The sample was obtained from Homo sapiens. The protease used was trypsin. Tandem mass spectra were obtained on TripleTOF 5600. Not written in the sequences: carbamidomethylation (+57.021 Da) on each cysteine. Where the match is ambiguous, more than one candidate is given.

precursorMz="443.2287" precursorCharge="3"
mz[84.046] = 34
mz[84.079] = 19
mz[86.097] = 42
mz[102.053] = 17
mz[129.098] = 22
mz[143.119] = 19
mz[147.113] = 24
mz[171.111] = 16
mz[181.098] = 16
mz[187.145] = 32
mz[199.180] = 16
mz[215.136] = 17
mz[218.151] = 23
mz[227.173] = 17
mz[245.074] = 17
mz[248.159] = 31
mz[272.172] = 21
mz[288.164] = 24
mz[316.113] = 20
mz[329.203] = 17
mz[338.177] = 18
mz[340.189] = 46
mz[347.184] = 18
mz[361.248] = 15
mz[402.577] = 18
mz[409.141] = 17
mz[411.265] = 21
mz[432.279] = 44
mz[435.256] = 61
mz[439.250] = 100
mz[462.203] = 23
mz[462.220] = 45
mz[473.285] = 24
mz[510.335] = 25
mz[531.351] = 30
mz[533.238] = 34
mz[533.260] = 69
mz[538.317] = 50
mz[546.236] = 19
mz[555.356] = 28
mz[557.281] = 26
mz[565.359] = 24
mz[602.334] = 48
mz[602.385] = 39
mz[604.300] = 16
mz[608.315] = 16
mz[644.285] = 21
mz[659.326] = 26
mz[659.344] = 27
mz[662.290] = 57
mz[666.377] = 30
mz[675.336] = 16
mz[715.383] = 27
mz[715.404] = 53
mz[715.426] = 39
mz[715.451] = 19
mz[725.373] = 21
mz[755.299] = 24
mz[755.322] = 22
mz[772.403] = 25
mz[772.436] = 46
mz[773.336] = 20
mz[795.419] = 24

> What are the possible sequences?
VPLEVQEADEAK
Probability: 0.99

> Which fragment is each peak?
* 84.079 = Imm-K-NH3
* 86.097 = Imm-L/I
* 102.053 = Imm-E
* 147.113 = y1
* 218.151 = y2
* 316.113 = internal-EAD
* 347.184 = y3
* 439.250 = b4
* 462.220 = y4
* 533.260 = y5
* 538.317 = b5
* 557.281 = y10-H2O++
* 644.285 = y6-H2O
* 662.290 = y6
* 666.377 = b6
* 773.336 = y7-NH3
* 795.419 = b7

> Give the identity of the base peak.
mz=439.250; ion=b4; description=the first 4 residues (VPLE), charge 1+

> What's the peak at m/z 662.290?
m/z 662.290 is identified as y6, representing the last 6 residues (EADEAK), charge 1+.

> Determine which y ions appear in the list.
y1, y2, y3, y4, y5 and y6.

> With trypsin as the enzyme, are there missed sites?
No.